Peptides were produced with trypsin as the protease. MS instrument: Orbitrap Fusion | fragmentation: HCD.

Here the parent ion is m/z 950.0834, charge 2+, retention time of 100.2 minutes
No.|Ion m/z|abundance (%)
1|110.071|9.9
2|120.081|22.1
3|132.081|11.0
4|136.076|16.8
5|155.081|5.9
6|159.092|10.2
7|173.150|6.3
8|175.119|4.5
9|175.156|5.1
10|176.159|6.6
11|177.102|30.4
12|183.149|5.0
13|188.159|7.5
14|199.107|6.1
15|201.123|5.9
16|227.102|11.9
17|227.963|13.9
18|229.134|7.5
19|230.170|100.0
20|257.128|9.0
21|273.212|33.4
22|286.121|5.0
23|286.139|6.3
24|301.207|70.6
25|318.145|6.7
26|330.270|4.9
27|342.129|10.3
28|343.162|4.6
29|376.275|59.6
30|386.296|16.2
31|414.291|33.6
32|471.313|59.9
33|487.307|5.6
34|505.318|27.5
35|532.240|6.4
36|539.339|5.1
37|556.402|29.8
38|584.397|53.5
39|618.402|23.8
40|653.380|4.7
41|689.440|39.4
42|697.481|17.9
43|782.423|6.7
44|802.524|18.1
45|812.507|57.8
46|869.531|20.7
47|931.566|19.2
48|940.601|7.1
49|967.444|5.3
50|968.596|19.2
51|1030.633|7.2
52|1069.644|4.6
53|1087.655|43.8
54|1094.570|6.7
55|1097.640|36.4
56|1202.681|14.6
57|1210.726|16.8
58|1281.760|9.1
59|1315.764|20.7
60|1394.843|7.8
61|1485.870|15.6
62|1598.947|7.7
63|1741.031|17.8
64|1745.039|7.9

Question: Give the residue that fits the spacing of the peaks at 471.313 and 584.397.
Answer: The peaks are 113.084 apart, matching leucine or isoleucine (L/I) with residue mass 113.084.

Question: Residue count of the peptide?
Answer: Residues: 14.

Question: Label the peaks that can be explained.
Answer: y1+ +K(+229.16) at 376.275, y2+ +E at 505.318, y3+ +L at 618.402, y4+ +A at 689.440, y5+ +I at 802.524, y6+ +E at 931.566, y7+ +V at 1030.633, y8+ +G at 1087.655, y9+ +D at 1202.681, y10+ +I at 1315.764, y12+ +GI at 1485.870, y13+ +I at 1598.947, b1+ +(+229.16)-A at 301.207, b2+ +I at 414.291, b3+ +G at 471.313, b4+ +I at 584.397, b5+ +I at 697.481, b6+ +D at 812.507, b7+ +G at 869.531, b8+ +V at 968.596, b9+ +E at 1097.640, b10+ +I at 1210.726, b11+ +A at 1281.760, b12+ +L at 1394.843, y2-H2O+ at 487.307, y8-H2O+ at 1069.644, a1+ at 273.212, a2+ at 386.296, a4+ at 556.402, a8+ at 940.601, int IDG at 286.139, whole tag at 230.170

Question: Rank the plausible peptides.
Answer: (+229.16)-AIGIIDGVEIALEK(+229.16) (very high)

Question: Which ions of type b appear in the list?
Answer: b1, b2, b3, b4, b5, b6, b7, b8, b9, b10, b11 and b12.

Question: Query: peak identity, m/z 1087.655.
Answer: Peak m/z 1087.655 -> y8+: the last 8 residues (GVEIALEK), charge 1+.

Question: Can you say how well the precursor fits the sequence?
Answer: The expected m/z is 950.0820, making the error +1.5 ppm.

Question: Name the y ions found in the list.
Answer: y1, y2, y3, y4, y5, y6, y7, y8, y9, y10, y12 and y13.